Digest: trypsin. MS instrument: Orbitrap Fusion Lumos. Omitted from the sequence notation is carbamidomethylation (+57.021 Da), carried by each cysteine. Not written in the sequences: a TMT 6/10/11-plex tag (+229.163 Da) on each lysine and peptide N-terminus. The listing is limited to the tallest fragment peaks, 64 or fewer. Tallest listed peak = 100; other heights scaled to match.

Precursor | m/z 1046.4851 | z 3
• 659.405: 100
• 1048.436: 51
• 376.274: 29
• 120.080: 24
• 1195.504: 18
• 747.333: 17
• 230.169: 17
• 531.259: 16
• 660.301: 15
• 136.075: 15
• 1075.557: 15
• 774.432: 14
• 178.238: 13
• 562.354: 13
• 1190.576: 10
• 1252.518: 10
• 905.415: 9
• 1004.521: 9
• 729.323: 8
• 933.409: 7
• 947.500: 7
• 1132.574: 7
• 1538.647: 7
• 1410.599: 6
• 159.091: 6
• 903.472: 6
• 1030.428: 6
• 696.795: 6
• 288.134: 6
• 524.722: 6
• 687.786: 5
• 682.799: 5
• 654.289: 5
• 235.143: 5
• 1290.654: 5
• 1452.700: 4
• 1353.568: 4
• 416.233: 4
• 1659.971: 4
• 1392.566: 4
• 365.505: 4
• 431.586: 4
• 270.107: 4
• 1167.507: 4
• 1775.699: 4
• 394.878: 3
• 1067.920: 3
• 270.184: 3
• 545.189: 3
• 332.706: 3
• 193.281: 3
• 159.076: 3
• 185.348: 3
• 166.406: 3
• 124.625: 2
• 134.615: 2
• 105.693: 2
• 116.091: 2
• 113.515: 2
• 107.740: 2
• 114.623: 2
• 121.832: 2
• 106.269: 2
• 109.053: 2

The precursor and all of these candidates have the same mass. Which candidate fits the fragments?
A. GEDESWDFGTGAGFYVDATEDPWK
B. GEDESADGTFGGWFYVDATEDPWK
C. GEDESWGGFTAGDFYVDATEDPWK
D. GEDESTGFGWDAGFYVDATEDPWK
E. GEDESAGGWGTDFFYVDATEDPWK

Choice A (GEDESWDFGTGAGFYVDATEDPWK). Matched b and y ions per candidate: 19 for A, 15 for B, 15 for C, 16 for D and 14 for E.

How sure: 99%
What each peak is: 659.41: y3; 1048.44: b7; 376.27: y1; 120.08: immonium F; 1195.50: b8; 747.33: b5; 230.17: intact tag; 531.26: b3; 660.30: b4; 136.08: immonium Y; 1075.56: y7; 774.43: y4; 562.35: y2; 1190.58: y8; 1252.52: b9; 905.42: a6; 1004.52: y6; 729.32: b5-H2O; 933.41: b6; 1538.65: b13; 1410.60: b11; 159.09: immonium W; 903.47: y5; 1030.43: b7-H2O; 1353.57: b10; 416.23: b2; 1167.51: a8; 159.08: GT internal